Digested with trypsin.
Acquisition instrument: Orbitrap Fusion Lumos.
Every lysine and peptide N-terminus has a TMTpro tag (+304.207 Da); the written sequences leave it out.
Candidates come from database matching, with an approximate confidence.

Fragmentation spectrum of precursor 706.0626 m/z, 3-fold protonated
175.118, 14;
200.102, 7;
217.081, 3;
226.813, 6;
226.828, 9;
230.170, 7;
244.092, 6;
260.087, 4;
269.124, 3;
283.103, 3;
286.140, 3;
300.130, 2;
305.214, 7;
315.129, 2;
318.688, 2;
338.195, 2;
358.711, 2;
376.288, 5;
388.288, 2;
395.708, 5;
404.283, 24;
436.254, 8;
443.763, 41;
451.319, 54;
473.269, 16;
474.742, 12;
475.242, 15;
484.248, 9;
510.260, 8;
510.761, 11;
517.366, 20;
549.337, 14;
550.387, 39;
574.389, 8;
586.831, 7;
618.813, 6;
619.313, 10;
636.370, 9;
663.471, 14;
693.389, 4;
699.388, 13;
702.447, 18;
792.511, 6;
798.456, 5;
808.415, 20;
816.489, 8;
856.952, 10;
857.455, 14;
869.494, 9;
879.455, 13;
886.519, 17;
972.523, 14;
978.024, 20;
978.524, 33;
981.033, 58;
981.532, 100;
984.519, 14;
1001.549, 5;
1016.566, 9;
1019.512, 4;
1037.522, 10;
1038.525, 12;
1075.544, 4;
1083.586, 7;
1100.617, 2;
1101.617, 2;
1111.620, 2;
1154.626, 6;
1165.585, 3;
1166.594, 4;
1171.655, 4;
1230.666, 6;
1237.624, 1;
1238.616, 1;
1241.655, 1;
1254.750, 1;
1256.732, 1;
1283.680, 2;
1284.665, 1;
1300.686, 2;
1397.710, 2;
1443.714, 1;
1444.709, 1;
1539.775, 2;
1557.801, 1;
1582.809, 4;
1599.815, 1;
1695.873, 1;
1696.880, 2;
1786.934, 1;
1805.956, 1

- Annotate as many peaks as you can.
  175.118 is y1, 286.140 is internal-AVD, 300.130 is internal-GQN, 305.214 is tag ion, 315.129 is internal-NEA, 358.711 is y6(2+), 376.288 is a1, 404.283 is b1, 443.763 is y8(2+), 517.366 is b2, 574.389 is b3, 699.388 is y6-NH3, 702.447 is b4, 798.456 is y7-NH3, 816.489 is b5, 856.952 is y16(2+), 857.455 is y16(2+)+i, 869.494 is y8-NH3, 886.519 is y8, 984.519 is y9-NH3, 1001.549 is y9, 1016.566 is b7, 1083.586 is y10-NH3, 1100.617 is y10, 1101.617 is y10+i, 1154.626 is y11-NH3, 1171.655 is y11, 1230.666 is b9, 1283.680 is b10-H2O, 1284.665 is b10-NH3, 1300.686 is y12, 1397.710 is y13-NH3, 1599.815 is y15, 1695.873 is y16-NH3, 1696.880 is y16-NH3+i

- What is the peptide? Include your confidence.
  VIGQNEAVDAVSNAIRR
Confidence: near certain, 99%
Alternative assignments: nothing close
Further peaks fit a co-eluting peptide: MLSGDASAQASELVK [z=3] - 451.319 is y1, 549.337 is b2, 550.387 is y2, 636.370 is b3, 663.471 is y3, 693.389 is b4, 792.511 is y4, 808.415 is b5, 879.455 is b6, 1037.522 is b8, 1165.585 is b9